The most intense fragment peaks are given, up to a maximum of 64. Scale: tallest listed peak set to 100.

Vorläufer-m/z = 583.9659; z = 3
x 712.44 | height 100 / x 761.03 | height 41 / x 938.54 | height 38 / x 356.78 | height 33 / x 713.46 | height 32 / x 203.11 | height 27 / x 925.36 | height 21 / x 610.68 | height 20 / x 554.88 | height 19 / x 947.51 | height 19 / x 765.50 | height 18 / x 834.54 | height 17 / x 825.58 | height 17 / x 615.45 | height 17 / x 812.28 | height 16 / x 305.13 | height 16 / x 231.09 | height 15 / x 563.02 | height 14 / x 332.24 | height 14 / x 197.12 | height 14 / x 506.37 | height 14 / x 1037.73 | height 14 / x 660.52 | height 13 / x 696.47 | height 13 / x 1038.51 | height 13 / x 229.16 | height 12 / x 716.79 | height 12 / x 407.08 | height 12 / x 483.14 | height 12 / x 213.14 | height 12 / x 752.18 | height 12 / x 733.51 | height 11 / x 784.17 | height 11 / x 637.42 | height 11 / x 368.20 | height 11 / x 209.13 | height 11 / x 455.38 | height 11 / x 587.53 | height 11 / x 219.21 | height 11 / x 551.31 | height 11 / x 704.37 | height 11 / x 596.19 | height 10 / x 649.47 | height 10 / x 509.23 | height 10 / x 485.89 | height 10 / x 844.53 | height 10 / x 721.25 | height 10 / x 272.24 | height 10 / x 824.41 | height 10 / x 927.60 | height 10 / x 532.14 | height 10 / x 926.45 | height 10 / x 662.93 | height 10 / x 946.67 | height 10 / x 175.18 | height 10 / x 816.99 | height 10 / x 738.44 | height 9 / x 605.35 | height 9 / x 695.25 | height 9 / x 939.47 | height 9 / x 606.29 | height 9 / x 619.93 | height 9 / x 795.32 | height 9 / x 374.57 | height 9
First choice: TEDTEHVIIPVC(nem)LR - almost certain
PTMs: N-ethylmaleimide on C12; Molecular formula: C76H124N20O25S; Calculated mass: 1748.8767 Da; Error: -0.5 ppm; Bonds covered: 7 of 13; Protein: Ubiquitin carboxyl-terminal hydrolase 15 (USP15, Q9Y4E8); Protein positions: 559-572; Organism: Homo sapiens
Peak annotations: y1+ 175.18 | a2+ 203.11 | b2-H2O+ 213.14 | b2+ 231.09 | y5++ 356.78 | y4+ 615.45 | b6-H2O+ or y5-NH3+ 695.25 | y5+ 712.44 | y5+ isotope 713.46 | b7+ 812.28 | y6+ 825.58 | b8+ 925.36 | b8+ isotope 926.45 | y7+ 938.54 | y7+ isotope 939.47 | y8+ 1037.73

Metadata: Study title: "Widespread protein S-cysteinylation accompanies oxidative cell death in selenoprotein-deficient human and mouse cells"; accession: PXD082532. The study's record names Homo sapiens and Mus musculus. Conditions of this sample: extract: in-gel tryptic digest. Protease used: trypsin. For these measurements the instrument was Orbitrap Fusion Lumos and fragmentation was done by HCD. MS2 resolution: low (0.5 m/z tolerance).